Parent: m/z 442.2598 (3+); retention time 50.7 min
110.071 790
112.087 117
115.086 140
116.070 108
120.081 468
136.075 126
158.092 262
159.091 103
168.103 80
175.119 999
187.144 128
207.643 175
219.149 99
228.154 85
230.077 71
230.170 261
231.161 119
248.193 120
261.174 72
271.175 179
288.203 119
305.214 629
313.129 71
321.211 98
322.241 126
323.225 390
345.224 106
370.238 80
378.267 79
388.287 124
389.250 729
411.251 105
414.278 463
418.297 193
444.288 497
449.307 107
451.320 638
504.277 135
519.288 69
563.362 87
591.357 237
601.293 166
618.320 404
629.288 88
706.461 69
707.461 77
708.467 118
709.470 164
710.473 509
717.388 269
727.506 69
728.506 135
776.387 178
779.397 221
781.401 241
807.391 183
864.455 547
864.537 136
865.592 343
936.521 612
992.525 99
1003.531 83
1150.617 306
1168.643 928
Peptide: [TMTpro]-RFVNDTLR - 99%
Formula: C52[13C]7H98N16[15N]2O16
Bonds covered: 7 of 7
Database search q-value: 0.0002
Neutral mass: 1323.758 Da
Order not fixed by the main ion series: none
Interpreted peaks:
110.071 790 ?
112.087 117 imm. R-NH3
115.086 140 ?
116.070 108 ?
120.081 468 imm. F
136.075 126 ?
158.092 262 y1-NH3
159.091 103 ?
168.103 80 ?
175.119 999 y1
187.144 128 ?
207.643 175 ?
219.149 99 ?
228.154 85 ?
230.077 71 ?
230.170 261 ?
231.161 119 b1++
248.193 120 ?
261.174 72 ?
271.175 179 y2-NH3
288.203 119 y2
305.214 629 intact tag
313.129 71 ?
321.211 98 ?
322.241 126 ?
323.225 390 ?
345.224 106 b3-H2O++
370.238 80 ?
378.267 79 ?
388.287 124 ?
389.250 729 y3
411.251 105 b4++
414.278 463 ?
418.297 193 ?
444.288 497 ?
449.307 107 ?
451.320 638 ?
504.277 135 y4
519.288 69 b6++
563.362 87 ?
591.357 237 b2-NH3
601.293 166 y5-NH3
618.320 404 y5
629.288 88 ?
706.461 69 ?
707.461 77 ?
708.467 118 ?
709.470 164 ?
710.473 509 ?
717.388 269 y6
727.506 69 ?
728.506 135 ?
776.387 178 ?
779.397 221 ?
781.401 241 ?
807.391 183 ?
864.455 547 y7
864.537 136 ?
865.592 343 ?
936.521 612 b5
992.525 99 ?
1003.531 83 ?
1150.617 306 ?
1168.643 928 ?

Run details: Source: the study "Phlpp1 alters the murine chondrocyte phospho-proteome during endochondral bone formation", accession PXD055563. Sample organism: Mus musculus. Enzyme used for proteolysis: trypsin. Instrument for these spectra: Orbitrap Fusion Lumos.